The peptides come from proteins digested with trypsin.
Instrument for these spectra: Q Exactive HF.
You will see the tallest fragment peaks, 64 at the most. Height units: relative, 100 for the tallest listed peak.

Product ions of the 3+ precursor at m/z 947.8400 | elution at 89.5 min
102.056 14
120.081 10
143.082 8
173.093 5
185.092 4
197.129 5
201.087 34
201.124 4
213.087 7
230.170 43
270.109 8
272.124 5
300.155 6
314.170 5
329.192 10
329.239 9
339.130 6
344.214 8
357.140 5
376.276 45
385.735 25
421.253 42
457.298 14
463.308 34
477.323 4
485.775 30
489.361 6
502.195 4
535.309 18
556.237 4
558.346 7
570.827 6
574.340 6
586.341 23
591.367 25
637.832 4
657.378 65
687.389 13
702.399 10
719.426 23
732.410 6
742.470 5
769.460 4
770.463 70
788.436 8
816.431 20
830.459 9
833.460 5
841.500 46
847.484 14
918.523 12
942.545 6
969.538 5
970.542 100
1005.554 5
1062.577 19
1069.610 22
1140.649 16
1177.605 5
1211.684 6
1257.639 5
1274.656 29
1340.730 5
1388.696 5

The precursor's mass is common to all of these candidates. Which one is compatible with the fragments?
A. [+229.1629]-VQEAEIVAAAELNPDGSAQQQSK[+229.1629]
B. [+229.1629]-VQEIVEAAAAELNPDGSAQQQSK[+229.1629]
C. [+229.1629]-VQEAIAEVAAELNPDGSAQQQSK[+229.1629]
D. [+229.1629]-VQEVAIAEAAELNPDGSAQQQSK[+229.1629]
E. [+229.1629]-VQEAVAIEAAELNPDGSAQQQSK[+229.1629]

The answer is C, [+229.1629]-VQEAIAEVAAELNPDGSAQQQSK[+229.1629]. b and y ions matched: 20 for A, 19 for B, 23 for C, 19 for D and 20 for E.

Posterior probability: 99%
Marked peaks: y1 = 376.276, y2 = 463.308, y3 = 591.367, y4 = 719.426, y5 = 847.484, y6 = 918.523, y7 = 1005.554, y8 = 1062.577, y9 = 1177.605, y10 = 1274.656, y10²⁺ = 637.832, y11 = 1388.696, b1 = 329.239, b2 = 457.298, b3 = 586.341, b4 = 657.378, b5 = 770.463, b6 = 841.500, b7 = 970.542, b8 = 1069.610, b9 = 1140.649, b10 = 1211.684, b11 = 1340.730, y3-NH3 = 574.340, y4-NH3 = 702.399, y5-NH3 = 830.459, y10-NH3 = 1257.639, a3 = 558.346, a5 = 742.470, a7 = 942.545, int AA = 143.082, int EA-CO = 173.093, int PD-CO = 185.092, int EA = 201.087, int PD = 213.087, int PDG = 270.109, int AAE = 272.124, int AEV = 300.155, int EAI = 314.170, int PDGS = 357.140, int PDGSAQ = 556.237, E immonium = 102.056, whole tag = 230.170